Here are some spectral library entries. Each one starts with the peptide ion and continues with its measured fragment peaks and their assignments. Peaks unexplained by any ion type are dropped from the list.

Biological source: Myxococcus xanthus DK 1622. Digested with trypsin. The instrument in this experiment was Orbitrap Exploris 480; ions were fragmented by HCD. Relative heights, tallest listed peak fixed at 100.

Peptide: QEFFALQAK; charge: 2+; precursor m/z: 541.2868
258.11 14 b2+
267.15 13 int(FF-CO)
295.14 7 int(FF)
313.19 11 int(ALQ)
328.20 10 y3-H2O+
329.18 14 y3-NH3+
339.20 4 y6++
346.21 18 y3+
366.18 7 int(FFA)
384.22 4 int(ALQA)
387.17 5 b3-H2O+
388.15 15 b3-NH3+
405.18 5 b3+
459.29 32 y4+
530.33 68 y5+
532.28 100 prec-H2O++
534.24 5 b4-H2O+
535.22 10 b4-NH3+
605.27 15 b5-H2O+
606.26 9 b5-NH3+
677.40 48 y6+
718.35 12 b6-H2O+
824.47 45 y7+
846.42 10 b7-H2O+
917.46 5 b8-H2O+
953.51 7 y8+
Estimated confidence: secure

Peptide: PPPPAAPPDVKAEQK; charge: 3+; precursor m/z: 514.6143
258.14 21 y2-NH3+
266.15 13 int(PPA)
275.17 21 y2+
302.18 14 y5++
310.14 13 int(PPD)
337.19 36 int(PPAA)
351.71 78 y6++
417.56 21 y12+++
434.24 32 int(PPPAA)
449.91 64 y13+++
457.75 10 y8++
460.25 17 b5+
475.25 45 y4+
482.26 57 y14+++
497.77 10 y9-NH3++
503.30 17 a6+
506.28 78 y9++
531.29 100 b6+
541.80 8 y10++
603.35 24 y5+
625.84 31 y12++
674.37 87 y13++
702.41 13 y6+
722.90 13 y14++
817.45 16 y7+
840.42 36 b9+
914.50 56 y8+
939.49 9 b10+
1011.55 28 y9+
Estimated confidence: secure